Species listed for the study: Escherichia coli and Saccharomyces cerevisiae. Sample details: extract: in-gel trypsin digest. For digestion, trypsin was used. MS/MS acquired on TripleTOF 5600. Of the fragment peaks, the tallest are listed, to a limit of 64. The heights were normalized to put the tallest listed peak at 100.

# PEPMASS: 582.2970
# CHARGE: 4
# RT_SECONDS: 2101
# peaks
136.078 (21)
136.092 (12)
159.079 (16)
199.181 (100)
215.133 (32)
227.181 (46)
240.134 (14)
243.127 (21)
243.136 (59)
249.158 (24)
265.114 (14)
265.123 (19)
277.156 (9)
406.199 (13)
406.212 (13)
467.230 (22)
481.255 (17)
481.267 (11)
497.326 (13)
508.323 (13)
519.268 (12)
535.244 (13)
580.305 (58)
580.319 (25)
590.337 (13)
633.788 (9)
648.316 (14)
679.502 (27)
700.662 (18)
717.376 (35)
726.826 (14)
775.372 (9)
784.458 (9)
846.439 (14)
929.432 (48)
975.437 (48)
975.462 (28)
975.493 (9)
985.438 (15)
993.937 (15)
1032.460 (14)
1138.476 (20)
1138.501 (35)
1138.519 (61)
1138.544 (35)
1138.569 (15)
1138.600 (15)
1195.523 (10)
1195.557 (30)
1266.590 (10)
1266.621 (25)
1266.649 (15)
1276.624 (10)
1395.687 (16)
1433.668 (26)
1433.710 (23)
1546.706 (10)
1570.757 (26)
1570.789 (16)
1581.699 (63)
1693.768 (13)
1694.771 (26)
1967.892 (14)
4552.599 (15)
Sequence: LLLEYLEE(+57.02)KYEEHLYER (confidence 0.25); alternatively LLLEYLE(+57.02)EKYEEHLYER (confidence 0.25); alternatively LLLEYLEEK(+57.02)YEEHLYER (confidence 0.15); alternatively other (confidence 0.35)
Peaks accounted for for the first candidate: 467.230 y3, 580.305 y4, 717.376 y5, 975.462 y7, 1138.519 y8, 1266.621 y9, 1581.699 y11, 1694.771 y12, 929.432 y13++, 700.662 y15+++, 985.438 y14-NH3++, 199.181 a2, 406.199 internal LEY, 136.078 imm Y